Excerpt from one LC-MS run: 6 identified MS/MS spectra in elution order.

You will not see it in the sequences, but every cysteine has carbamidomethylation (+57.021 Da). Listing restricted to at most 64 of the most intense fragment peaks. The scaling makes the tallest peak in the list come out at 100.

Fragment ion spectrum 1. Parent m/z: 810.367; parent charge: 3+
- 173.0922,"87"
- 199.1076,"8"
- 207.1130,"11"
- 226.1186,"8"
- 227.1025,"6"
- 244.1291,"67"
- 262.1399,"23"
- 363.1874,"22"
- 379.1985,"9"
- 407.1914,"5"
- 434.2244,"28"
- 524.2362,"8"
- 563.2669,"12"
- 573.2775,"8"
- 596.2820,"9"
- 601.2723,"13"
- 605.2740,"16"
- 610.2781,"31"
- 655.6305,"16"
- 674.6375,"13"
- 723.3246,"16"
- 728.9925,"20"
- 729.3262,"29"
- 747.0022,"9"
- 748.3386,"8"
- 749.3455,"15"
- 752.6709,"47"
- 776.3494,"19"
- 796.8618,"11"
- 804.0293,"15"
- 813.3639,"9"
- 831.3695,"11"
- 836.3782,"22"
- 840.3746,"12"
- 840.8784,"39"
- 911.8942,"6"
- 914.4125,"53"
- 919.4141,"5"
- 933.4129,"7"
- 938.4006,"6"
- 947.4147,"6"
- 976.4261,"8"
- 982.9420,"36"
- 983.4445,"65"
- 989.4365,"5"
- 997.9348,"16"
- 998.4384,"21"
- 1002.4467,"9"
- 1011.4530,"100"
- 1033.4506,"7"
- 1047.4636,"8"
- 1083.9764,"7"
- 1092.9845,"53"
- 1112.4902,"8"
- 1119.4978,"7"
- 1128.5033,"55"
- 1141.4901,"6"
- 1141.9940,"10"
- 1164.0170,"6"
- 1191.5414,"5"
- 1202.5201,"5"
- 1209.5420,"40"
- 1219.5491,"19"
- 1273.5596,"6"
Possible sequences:
1) TAAYGHFGREEPEFSWEATDK at M+1 [99%]
Share of listed intensity explained: 90%; Source protein: S-adenosylmethionine synthase (metK, Q0KF39); Position in protein: 357-377
Peak labels:
- 173.0922,"87" = b2+
- 199.1076,"8" = internal EP-CO
- 207.1130,"11" = none
- 226.1186,"8" = b3-H2O+
- 227.1025,"6" = internal EP
- 244.1291,"67" = b3+
- 262.1399,"23" = y2+
- 363.1874,"22" = y3+
- 379.1985,"9" = a4+
- 407.1914,"5" = b4+
- 434.2244,"28" = y4+
- 524.2362,"8" = none
- 563.2669,"12" = y5+
- 573.2775,"8" = a6+
- 596.2820,"9" = none
- 601.2723,"13" = b6+
- 605.2740,"16" = y10++
- 610.2781,"31" = b11++
- 655.6305,"16" = none
- 674.6375,"13" = none
- 723.3246,"16" = b13++
- 728.9925,"20" = y18+++
- 729.3262,"29" = y18+++ iso1
- 747.0022,"9" = none
- 748.3386,"8" = b7+
- 749.3455,"15" = y6+
- 752.6709,"47" = y19+++
- 776.3494,"19" = y20+++
- 796.8618,"11" = b14++
- 804.0293,"15" = p-H2O+++
- 813.3639,"9" = none
- 831.3695,"11" = b15-H2O++
- 836.3782,"22" = y7+
- 840.3746,"12" = b15++
- 840.8784,"39" = y14++
- 911.8942,"6" = none
- 914.4125,"53" = y15++
- 919.4141,"5" = none
- 933.4129,"7" = b16++
- 938.4006,"6" = none
- 947.4147,"6" = none
- 976.4261,"8" = none
- 982.9420,"36" = y16++
- 983.4445,"65" = y8+
- 989.4365,"5" = none
- 997.9348,"16" = b17++
- 998.4384,"21" = b17++ iso1
- 1002.4467,"9" = y17-H2O++
- 1011.4530,"100" = y17++
- 1033.4506,"7" = b18++
- 1047.4636,"8" = none
- 1083.9764,"7" = b19++
- 1092.9845,"53" = y18++
- 1112.4902,"8" = y9+
- 1119.4978,"7" = y19-H2O++
- 1128.5033,"55" = y19++
- 1141.4901,"6" = b20++
- 1141.9940,"10" = b20++ iso1
- 1164.0170,"6" = y20++
- 1191.5414,"5" = y10-H2O+
- 1202.5201,"5" = b11-NH3+
- 1209.5420,"40" = y10+
- 1219.5491,"19" = b11+
- 1273.5596,"6" = none

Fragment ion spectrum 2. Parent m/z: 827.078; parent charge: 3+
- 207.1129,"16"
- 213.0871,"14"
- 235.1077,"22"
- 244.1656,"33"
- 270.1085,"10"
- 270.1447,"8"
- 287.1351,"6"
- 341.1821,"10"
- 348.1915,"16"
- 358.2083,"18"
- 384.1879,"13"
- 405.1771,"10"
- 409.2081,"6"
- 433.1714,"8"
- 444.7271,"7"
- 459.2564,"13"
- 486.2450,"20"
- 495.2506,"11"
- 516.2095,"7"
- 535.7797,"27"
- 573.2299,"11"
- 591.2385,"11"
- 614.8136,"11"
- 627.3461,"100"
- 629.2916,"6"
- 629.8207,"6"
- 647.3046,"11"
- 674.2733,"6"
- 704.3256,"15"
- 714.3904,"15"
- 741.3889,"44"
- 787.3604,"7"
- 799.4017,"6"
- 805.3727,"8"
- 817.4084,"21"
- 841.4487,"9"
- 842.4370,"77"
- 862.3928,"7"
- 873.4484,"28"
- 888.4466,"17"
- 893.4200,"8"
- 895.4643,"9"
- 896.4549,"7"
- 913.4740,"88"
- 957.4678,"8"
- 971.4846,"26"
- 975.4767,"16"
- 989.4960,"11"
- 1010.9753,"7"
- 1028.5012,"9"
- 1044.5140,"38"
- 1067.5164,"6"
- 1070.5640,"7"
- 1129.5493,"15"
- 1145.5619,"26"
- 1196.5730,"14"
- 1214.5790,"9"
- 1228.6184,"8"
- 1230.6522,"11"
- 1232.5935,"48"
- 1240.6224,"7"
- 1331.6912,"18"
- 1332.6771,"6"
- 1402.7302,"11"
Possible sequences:
1) SAPDGYTLGIATVSTMATNPATNPK at M+1 [99%]
Share of listed intensity explained: 64%
Peak labels:
- 207.1129,"16" = none
- 213.0871,"14" = internal PD
- 235.1077,"22" = none
- 244.1656,"33" = y2+
- 270.1085,"10" = internal PDG
- 270.1447,"8" = internal PAT
- 287.1351,"6" = internal ATN
- 341.1821,"10" = y3-NH3+
- 348.1915,"16" = none
- 358.2083,"18" = y3+
- 384.1879,"13" = internal ATNP
- 405.1771,"10" = internal TMAT
- 409.2081,"6" = none
- 433.1714,"8" = internal PDGY
- 444.7271,"7" = none
- 459.2564,"13" = y4+
- 486.2450,"20" = none
- 495.2506,"11" = none
- 516.2095,"7" = none
- 535.7797,"27" = none
- 573.2299,"11" = b6-H2O+
- 591.2385,"11" = b6+
- 614.8136,"11" = none
- 627.3461,"100" = y6+
- 629.2916,"6" = none
- 629.8207,"6" = none
- 647.3046,"11" = internal PDGYTL
- 674.2733,"6" = b7-H2O+
- 704.3256,"15" = none
- 714.3904,"15" = none
- 741.3889,"44" = y7+
- 787.3604,"7" = b8-H2O+
- 799.4017,"6" = none
- 805.3727,"8" = b8+
- 817.4084,"21" = none
- 841.4487,"9" = none
- 842.4370,"77" = y8+
- 862.3928,"7" = b9+
- 873.4484,"28" = none
- 888.4466,"17" = none
- 893.4200,"8" = none
- 895.4643,"9" = y9-H2O+
- 896.4549,"7" = y9-NH3+
- 913.4740,"88" = y9+
- 957.4678,"8" = b10-H2O+
- 971.4846,"26" = none
- 975.4767,"16" = b10+
- 989.4960,"11" = none
- 1010.9753,"7" = none
- 1028.5012,"9" = b11-H2O+
- 1044.5140,"38" = y10+
- 1067.5164,"6" = none
- 1070.5640,"7" = none
- 1129.5493,"15" = b12-H2O+
- 1145.5619,"26" = y11+
- 1196.5730,"14" = none
- 1214.5790,"9" = y12-H2O+
- 1228.6184,"8" = b13-H2O+
- 1230.6522,"11" = none
- 1232.5935,"48" = y12+
- 1240.6224,"7" = none
- 1331.6912,"18" = none
- 1332.6771,"6" = none
- 1402.7302,"11" = none

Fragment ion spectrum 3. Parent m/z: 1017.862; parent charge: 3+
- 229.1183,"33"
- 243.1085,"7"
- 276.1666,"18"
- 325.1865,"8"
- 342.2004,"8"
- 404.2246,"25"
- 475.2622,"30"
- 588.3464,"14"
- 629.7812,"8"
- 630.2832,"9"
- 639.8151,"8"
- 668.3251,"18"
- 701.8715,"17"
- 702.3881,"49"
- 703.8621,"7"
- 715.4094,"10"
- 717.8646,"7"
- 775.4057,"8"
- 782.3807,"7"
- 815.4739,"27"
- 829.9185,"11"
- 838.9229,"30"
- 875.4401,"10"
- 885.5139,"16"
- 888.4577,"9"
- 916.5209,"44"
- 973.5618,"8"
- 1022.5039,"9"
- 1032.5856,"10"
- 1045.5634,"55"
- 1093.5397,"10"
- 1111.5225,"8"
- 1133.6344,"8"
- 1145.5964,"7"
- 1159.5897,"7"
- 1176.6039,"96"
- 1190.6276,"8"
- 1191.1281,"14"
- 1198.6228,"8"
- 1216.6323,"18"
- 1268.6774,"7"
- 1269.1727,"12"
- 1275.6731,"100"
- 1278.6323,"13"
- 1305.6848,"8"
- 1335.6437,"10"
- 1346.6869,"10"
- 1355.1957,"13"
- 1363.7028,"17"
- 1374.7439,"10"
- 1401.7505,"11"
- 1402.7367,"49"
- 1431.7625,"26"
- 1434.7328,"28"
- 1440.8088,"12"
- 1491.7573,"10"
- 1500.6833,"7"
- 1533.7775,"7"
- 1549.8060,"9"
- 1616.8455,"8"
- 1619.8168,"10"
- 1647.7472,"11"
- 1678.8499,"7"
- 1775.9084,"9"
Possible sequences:
1) EVLPVQVHGDAAFAGQGVVMETLNLAQTR at M+1 [99%]
Share of listed intensity explained: 70%; Source protein: 2-oxoglutarate dehydrogenase E1 component (odhA, Q59106); Position in protein: 352-380
Peak labels:
- 229.1183,"33" = b2+
- 243.1085,"7" = internal GQG
- 276.1666,"18" = y2+
- 325.1865,"8" = internal PVQ
- 342.2004,"8" = b3+
- 404.2246,"25" = y3+
- 475.2622,"30" = y4+
- 588.3464,"14" = y5+
- 629.7812,"8" = none
- 630.2832,"9" = none
- 639.8151,"8" = none
- 668.3251,"18" = none
- 701.8715,"17" = none
- 702.3881,"49" = y6+
- 703.8621,"7" = none
- 715.4094,"10" = none
- 717.8646,"7" = none
- 775.4057,"8" = none
- 782.3807,"7" = none
- 815.4739,"27" = y7+
- 829.9185,"11" = b17-H2O++
- 838.9229,"30" = b17++
- 875.4401,"10" = none
- 885.5139,"16" = none
- 888.4577,"9" = b18++
- 916.5209,"44" = y8+
- 973.5618,"8" = none
- 1022.5039,"9" = none
- 1032.5856,"10" = none
- 1045.5634,"55" = y9+
- 1093.5397,"10" = none
- 1111.5225,"8" = none
- 1133.6344,"8" = none
- 1145.5964,"7" = b11+
- 1159.5897,"7" = none
- 1176.6039,"96" = y10+
- 1190.6276,"8" = none
- 1191.1281,"14" = none
- 1198.6228,"8" = b12-H2O+
- 1216.6323,"18" = b12+
- 1268.6774,"7" = none
- 1269.1727,"12" = none
- 1275.6731,"100" = y11+
- 1278.6323,"13" = none
- 1305.6848,"8" = none
- 1335.6437,"10" = none
- 1346.6869,"10" = none
- 1355.1957,"13" = y26++
- 1363.7028,"17" = b13+
- 1374.7439,"10" = y12+
- 1401.7505,"11" = none
- 1402.7367,"49" = y27-H2O++
- 1431.7625,"26" = y13+
- 1434.7328,"28" = b14+
- 1440.8088,"12" = none
- 1491.7573,"10" = b15+
- 1500.6833,"7" = none
- 1533.7775,"7" = none
- 1549.8060,"9" = none
- 1616.8455,"8" = y15+
- 1619.8168,"10" = b16+
- 1647.7472,"11" = none
- 1678.8499,"7" = none
- 1775.9084,"9" = b18+

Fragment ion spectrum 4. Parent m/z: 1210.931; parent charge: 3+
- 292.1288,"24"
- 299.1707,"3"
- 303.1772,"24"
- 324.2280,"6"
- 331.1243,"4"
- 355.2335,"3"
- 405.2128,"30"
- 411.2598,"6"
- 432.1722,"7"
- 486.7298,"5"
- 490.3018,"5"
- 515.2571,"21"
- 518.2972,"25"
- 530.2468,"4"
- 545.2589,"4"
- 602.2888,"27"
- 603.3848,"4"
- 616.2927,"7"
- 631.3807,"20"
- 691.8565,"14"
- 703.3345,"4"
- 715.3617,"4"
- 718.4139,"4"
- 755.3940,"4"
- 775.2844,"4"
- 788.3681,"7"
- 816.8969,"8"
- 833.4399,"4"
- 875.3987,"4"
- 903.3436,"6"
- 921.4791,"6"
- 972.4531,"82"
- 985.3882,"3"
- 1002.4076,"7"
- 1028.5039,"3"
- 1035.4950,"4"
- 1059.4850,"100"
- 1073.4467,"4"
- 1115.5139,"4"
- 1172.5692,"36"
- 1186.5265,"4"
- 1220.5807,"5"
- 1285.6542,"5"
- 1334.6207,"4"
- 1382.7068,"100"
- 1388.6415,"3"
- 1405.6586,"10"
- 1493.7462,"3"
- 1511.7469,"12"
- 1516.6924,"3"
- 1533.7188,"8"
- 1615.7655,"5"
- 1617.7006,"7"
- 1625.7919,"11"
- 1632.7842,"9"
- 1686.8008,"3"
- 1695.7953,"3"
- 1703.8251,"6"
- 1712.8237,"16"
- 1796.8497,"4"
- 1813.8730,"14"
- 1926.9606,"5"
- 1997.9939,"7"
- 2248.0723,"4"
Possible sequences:
1) YQLLISDSDGQNAQVALTSNEPIISPSWSPDGAR at M+1 [99%]
Share of listed intensity explained: 90%; Source protein: Tol-Pal system protein TolB (tolB, Q0K7W5); Position in protein: 204-237
Peak labels:
- 292.1288,"24" = b2+
- 299.1707,"3" = internal AQV
- 303.1772,"24" = y3+
- 324.2280,"6" = internal PII
- 331.1243,"4" = internal SNE
- 355.2335,"3" = internal QLL
- 405.2128,"30" = b3+
- 411.2598,"6" = internal PIIS
- 432.1722,"7" = internal TSNE
- 486.7298,"5" = y9++
- 490.3018,"5" = a4+
- 515.2571,"21" = y5+
- 518.2972,"25" = b4+
- 530.2468,"4" = y10++
- 545.2589,"4" = none
- 602.2888,"27" = y6+
- 603.3848,"4" = a5+
- 616.2927,"7" = none
- 631.3807,"20" = b5+
- 691.8565,"14" = y13++
- 703.3345,"4" = none
- 715.3617,"4" = none
- 718.4139,"4" = b6+
- 755.3940,"4" = none
- 775.2844,"4" = none
- 788.3681,"7" = y7+
- 816.8969,"8" = none
- 833.4399,"4" = b7+
- 875.3987,"4" = y8+
- 903.3436,"6" = none
- 921.4791,"6" = none
- 972.4531,"82" = y9+
- 985.3882,"3" = none
- 1002.4076,"7" = none
- 1028.5039,"3" = none
- 1035.4950,"4" = b9+
- 1059.4850,"100" = y10+
- 1073.4467,"4" = none
- 1115.5139,"4" = none
- 1172.5692,"36" = y11+
- 1186.5265,"4" = none
- 1220.5807,"5" = b11+
- 1285.6542,"5" = y12+
- 1334.6207,"4" = b12+
- 1382.7068,"100" = y13+
- 1388.6415,"3" = b13-NH3+
- 1405.6586,"10" = b13+
- 1493.7462,"3" = y14-H2O+
- 1511.7469,"12" = y14+
- 1516.6924,"3" = b14-NH3+
- 1533.7188,"8" = b14+
- 1615.7655,"5" = b15-NH3+
- 1617.7006,"7" = none
- 1625.7919,"11" = y15+
- 1632.7842,"9" = b15+
- 1686.8008,"3" = b16-NH3+
- 1695.7953,"3" = y16-NH3+
- 1703.8251,"6" = b16+
- 1712.8237,"16" = y16+
- 1796.8497,"4" = y17-NH3+
- 1813.8730,"14" = y17+
- 1926.9606,"5" = y18+
- 1997.9939,"7" = y19+
- 2248.0723,"4" = b21+

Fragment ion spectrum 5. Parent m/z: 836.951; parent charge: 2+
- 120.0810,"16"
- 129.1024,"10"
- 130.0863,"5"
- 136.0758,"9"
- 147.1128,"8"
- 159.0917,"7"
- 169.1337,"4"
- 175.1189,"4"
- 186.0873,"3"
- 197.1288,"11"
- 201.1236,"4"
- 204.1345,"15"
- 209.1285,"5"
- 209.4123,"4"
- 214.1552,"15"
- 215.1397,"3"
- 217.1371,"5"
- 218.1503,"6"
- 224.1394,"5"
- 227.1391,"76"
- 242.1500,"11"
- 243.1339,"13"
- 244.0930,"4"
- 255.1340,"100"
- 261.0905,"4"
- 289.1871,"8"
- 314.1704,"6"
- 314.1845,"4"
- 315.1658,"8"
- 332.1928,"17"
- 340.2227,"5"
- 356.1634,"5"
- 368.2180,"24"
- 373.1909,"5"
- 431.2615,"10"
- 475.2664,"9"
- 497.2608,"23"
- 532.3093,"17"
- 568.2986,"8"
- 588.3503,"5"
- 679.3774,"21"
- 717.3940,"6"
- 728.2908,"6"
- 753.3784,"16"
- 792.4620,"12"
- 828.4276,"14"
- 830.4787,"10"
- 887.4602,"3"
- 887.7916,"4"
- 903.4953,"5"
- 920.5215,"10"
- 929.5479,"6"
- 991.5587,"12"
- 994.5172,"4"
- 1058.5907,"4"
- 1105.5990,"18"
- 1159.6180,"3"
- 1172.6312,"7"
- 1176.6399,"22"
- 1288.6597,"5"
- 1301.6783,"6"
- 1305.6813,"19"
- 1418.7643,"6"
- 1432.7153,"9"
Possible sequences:
1) [+26.0157]-DLLEANAQIFTVQGK [85%]
Share of listed intensity explained: 76%; Source protein: Malate dehydrogenase (mdh, Q0K8F5); Position in protein: 101-115
Peak labels:
- 120.0810,"16" = Imm-F
- 129.1024,"10" = y1-H2O+
- 130.0863,"5" = y1-NH3+
- 136.0758,"9" = none
- 147.1128,"8" = y1+
- 159.0917,"7" = none
- 169.1337,"4" = none
- 175.1189,"4" = none
- 186.0873,"3" = internal AN
- 197.1288,"11" = none
- 201.1236,"4" = internal TV
- 204.1345,"15" = y2+
- 209.1285,"5" = none
- 209.4123,"4" = none
- 214.1552,"15" = internal QI-CO
- 215.1397,"3" = internal LE-CO
- 217.1371,"5" = none
- 218.1503,"6" = none
- 224.1394,"5" = none
- 227.1391,"76" = a2+
- 242.1500,"11" = internal QI
- 243.1339,"13" = internal LE
- 244.0930,"4" = none
- 255.1340,"100" = b2+
- 261.0905,"4" = none
- 289.1871,"8" = none
- 314.1704,"6" = internal LEA
- 314.1845,"4" = y3-H2O+
- 315.1658,"8" = y3-NH3+
- 332.1928,"17" = y3+
- 340.2227,"5" = a3+
- 356.1634,"5" = none
- 368.2180,"24" = b3+
- 373.1909,"5" = none
- 431.2615,"10" = y4+
- 475.2664,"9" = none
- 497.2608,"23" = b4+
- 532.3093,"17" = y5+
- 568.2986,"8" = b5+
- 588.3503,"5" = none
- 679.3774,"21" = y6+
- 717.3940,"6" = none
- 728.2908,"6" = none
- 753.3784,"16" = b7+
- 792.4620,"12" = y7+
- 828.4276,"14" = none
- 830.4787,"10" = none
- 887.4602,"3" = none
- 887.7916,"4" = none
- 903.4953,"5" = y8-NH3+
- 920.5215,"10" = y8+
- 929.5479,"6" = none
- 991.5587,"12" = y9+
- 994.5172,"4" = b9+
- 1058.5907,"4" = none
- 1105.5990,"18" = y10+
- 1159.6180,"3" = y11-NH3+
- 1172.6312,"7" = none
- 1176.6399,"22" = y11+
- 1288.6597,"5" = y12-NH3+
- 1301.6783,"6" = none
- 1305.6813,"19" = y12+
- 1418.7643,"6" = y13+
- 1432.7153,"9" = none

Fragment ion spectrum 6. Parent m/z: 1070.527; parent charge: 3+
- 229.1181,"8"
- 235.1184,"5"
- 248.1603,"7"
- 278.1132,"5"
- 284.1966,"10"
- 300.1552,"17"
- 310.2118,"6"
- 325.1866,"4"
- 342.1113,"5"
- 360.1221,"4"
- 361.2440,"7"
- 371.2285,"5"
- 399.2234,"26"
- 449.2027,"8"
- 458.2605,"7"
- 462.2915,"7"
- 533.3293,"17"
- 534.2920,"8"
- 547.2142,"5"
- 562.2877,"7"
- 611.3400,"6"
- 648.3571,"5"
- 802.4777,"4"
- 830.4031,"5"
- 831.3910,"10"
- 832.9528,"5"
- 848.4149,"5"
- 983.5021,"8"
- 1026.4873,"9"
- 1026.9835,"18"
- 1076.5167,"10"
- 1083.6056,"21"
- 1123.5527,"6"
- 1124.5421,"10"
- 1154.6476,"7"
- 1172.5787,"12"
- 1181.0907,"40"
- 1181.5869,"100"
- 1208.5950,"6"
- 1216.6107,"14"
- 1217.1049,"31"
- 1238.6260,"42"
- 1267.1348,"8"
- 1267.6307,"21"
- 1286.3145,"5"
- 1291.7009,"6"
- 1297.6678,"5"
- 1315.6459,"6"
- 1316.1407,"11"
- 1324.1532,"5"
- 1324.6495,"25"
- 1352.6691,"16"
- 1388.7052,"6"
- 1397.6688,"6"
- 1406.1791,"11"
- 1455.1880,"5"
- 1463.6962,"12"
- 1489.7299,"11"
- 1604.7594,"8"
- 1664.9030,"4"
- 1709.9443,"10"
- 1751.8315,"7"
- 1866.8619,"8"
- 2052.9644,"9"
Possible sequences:
1) GILDYNTAPLVSVDFN[+0.9840]HNPASSTFDATLTK [98%]
Share of listed intensity explained: 75%
Peak labels:
- 229.1181,"8" = internal LD
- 235.1184,"5" = none
- 248.1603,"7" = y2+
- 278.1132,"5" = internal YN
- 284.1966,"10" = b3+
- 300.1552,"17" = none
- 310.2118,"6" = internal PLV
- 325.1866,"4" = none
- 342.1113,"5" = none
- 360.1221,"4" = none
- 361.2440,"7" = y3+
- 371.2285,"5" = a4+
- 399.2234,"26" = b4+
- 449.2027,"8" = internal SVDF
- 458.2605,"7" = none
- 462.2915,"7" = y4+
- 533.3293,"17" = y5+
- 534.2920,"8" = a5+
- 547.2142,"5" = none
- 562.2877,"7" = b5+
- 611.3400,"6" = internal PLVSVD
- 648.3571,"5" = y6+
- 802.4777,"4" = none
- 830.4031,"5" = b8-H2O+
- 831.3910,"10" = b8-NH3+
- 832.9528,"5" = none
- 848.4149,"5" = b8+
- 983.5021,"8" = y9+
- 1026.4873,"9" = b19-NH3++
- 1026.9835,"18" = y19++
- 1076.5167,"10" = y20++
- 1083.6056,"21" = none
- 1123.5527,"6" = y11-H2O+
- 1124.5421,"10" = y11-NH3+
- 1154.6476,"7" = none
- 1172.5787,"12" = y22-H2O++
- 1181.0907,"40" = none
- 1181.5869,"100" = y22++
- 1208.5950,"6" = y23-NH3++
- 1216.6107,"14" = none
- 1217.1049,"31" = y23++
- 1238.6260,"42" = y12+
- 1267.1348,"8" = none
- 1267.6307,"21" = y24++
- 1286.3145,"5" = none
- 1291.7009,"6" = none
- 1297.6678,"5" = none
- 1315.6459,"6" = y25-H2O++
- 1316.1407,"11" = y25-NH3++
- 1324.1532,"5" = none
- 1324.6495,"25" = y25++
- 1352.6691,"16" = y13+
- 1388.7052,"6" = none
- 1397.6688,"6" = y26-NH3++
- 1406.1791,"11" = y26++
- 1455.1880,"5" = y27-NH3++
- 1463.6962,"12" = y27++
- 1489.7299,"11" = y14+
- 1604.7594,"8" = y15+
- 1664.9030,"4" = none
- 1709.9443,"10" = none
- 1751.8315,"7" = y16+
- 1866.8619,"8" = y17+
- 2052.9644,"9" = y19+

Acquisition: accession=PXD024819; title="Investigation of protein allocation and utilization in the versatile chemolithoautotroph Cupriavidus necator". Taxon: Cupriavidus necator H16. Sample details: strain: H16 (DSM 428); genome: GCA_000009285.2; material: whole cells; setting: chemostat steady state; medium: minimal medium, ammonium limitation (fructose carbon source); dilution rate: 0.20 per hour. Enzymatic digestion was performed using trypsin. Mass spectrometer: Q Exactive HF. Fragmentation method: HCD.